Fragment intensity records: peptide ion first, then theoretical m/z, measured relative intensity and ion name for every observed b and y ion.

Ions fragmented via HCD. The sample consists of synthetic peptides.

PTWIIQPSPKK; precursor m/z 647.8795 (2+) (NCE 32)
147.1128  12 [y1]
199.1077  62 [b2]
275.2078  5 [y2]
372.2605  41 [y3]
385.1870  67 [b3]
459.2926  9 [y4]
498.2711  44 [b4]
548.8293  17 [y9++]
556.3453  99 [y5]
599.3531  13 [y10++]
611.3552  17 [b5]
684.4039  17 [y6]
739.4138  12 [b6]
797.4880  100 [y7]
910.5720  67 [y8]
923.4985  3 [b8]
1096.6514  84 [y9]
1148.6462  1 [b10]
1197.6990  31 [y10]

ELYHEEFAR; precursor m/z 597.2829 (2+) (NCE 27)
175.1190  10 [y1]
243.1339  27 [b2]
246.1561  4 [y2]
393.2245  12 [y3]
394.6879  80 [y6++]
406.1973  3 [b3]
476.2196  100 [y7++]
522.2671  21 [y4]
532.7616  23 [y8++]
543.2562  11 [b4]
651.3097  60 [y5]
672.2988  6 [b5]
788.3686  51 [y6]
801.3414  5 [b6]
948.4098  2 [b7]
951.4319  32 [y7]
1019.4469  3 [b8]

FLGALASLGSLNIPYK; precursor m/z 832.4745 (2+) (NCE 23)
261.1598  13 [b2]
318.1812  13 [b3]
389.2183  33 [b4]
407.2289  100 [y3]
502.3024  27 [b5]
520.3130  20 [y4]
573.3395  40 [b6]
660.3715  27 [b7]
702.3983  13 [y14++]
773.4556  27 [b8]
834.4720  20 [y7]
891.4935  80 [y8]
1004.5775  40 [y9]
1091.6095  67 [y10]
1162.6466  47 [y11]
1257.7201  33 [b13]
1275.7307  20 [y12]
1403.7893  13 [y14]

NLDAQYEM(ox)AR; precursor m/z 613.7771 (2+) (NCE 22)
175.1190  5 [y1]
228.1343  100 [b2]
246.1561  7 [y2]
343.1612  31 [b3]
393.1915  11 [y3]
407.1816  3 [y6++]
414.1983  24 [b4]
442.7002  3 [y7++]
500.2137  6 [y8++]
522.2341  28 [y4]
542.2569  15 [b5]
556.7557  15 [y9++]
685.2974  56 [y5]
705.3203  7 [b6]
813.3560  35 [y6]
834.3629  2 [b7]
884.3931  38 [y7]
981.3982  4 [b8]
999.4200  98 [y8]
1052.4353  1 [b9]

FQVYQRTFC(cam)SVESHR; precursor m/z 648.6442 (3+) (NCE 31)
175.1190  7 [y1]
276.1343  42 [b2]
375.2027  5 [b3]
399.2099  6 [y3]
437.6954  1 [y7++]
528.2525  6 [y4]
627.3209  4 [y5]
639.8040  7 [y10++]
703.8333  11 [y11++]
714.3529  6 [y6]
785.3650  53 [y12++]
834.8992  100 [y13++]
874.3836  6 [y7]
898.9285  8 [y14++]
1021.4520  1 [y8]
1122.4996  1 [y9]

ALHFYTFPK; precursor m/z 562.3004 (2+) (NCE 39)
147.1128  25 [y1]
185.1284  2 [b2]
244.1656  100 [y2]
322.1874  48 [b3]
391.2340  13 [y3]
469.2558  13 [b4]
470.2398  18 [y7++]
492.2816  6 [y4]
632.3191  5 [b5]
655.3450  10 [y5]
733.3668  5 [b6]
802.4134  14 [y6]
880.4352  1 [b7]
939.4723  3 [y7]

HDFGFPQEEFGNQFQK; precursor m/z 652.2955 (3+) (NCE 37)
147.1128  14 [y1]
253.0931  34 [b2]
275.1714  9 [y2]
351.1557  2 [b6++]
400.1616  9 [b3]
422.2398  17 [y3]
457.1830  34 [b4]
479.7063  2 [b8++]
550.2984  4 [y4]
604.2514  100 [b5]
664.3413  5 [y5]
701.3042  4 [b6]
721.3628  25 [y6]
829.3628  10 [b7]
868.4312  17 [y7]
958.4053  4 [b8]
997.4738  6 [y8]
1087.4480  4 [b9]
1126.5164  6 [y9]